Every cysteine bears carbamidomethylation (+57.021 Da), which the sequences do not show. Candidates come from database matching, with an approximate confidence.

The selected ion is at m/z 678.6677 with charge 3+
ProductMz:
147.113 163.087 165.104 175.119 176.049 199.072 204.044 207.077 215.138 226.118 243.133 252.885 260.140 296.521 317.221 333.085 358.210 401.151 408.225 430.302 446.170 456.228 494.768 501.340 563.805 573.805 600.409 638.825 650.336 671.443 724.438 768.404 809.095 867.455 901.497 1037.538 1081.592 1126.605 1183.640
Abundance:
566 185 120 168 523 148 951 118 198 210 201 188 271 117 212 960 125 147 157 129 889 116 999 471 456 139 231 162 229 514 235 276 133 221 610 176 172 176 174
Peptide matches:
#1 (+43.01)-CELLYEGPQDDAVALGIK [high, 90%]
Modified residues: carbamylation on the N-terminus; Chemical formula: C88H140N22O31S; Calculated mass: 2032.9776 Da; Mass error: +1.8 ppm; Explained intensity: 62%; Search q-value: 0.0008; From protein: Tr-type G domain-containing protein (NEMVEDRAFT_v1g162182, A7RSB9); Location: 341-358; Precursor neutral mass: 2032.981 Da; Residues the ladder does not order: L4-E6, P8-Q9, G16-I17
Annotated peaks:
ion	m/z
y1	147.11
a1	176.05
b1	204.04
int EL-CO	215.14
int PQ	226.12
int EL	243.13
y3	317.22
b2	333.09
y4	430.30
b3	446.17
y5	501.34
y11++	563.81
y6	600.41
y7	671.44
y9	901.50
y11	1126.61
y12	1183.64

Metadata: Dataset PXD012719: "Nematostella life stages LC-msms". Sample source (organism): Nematostella vectensis. The proteins were cleaved with trypsin. Which instrument? Q Exactive. Processing: isotope clusters collapsed and converted to charge 1; other peaks left as measured.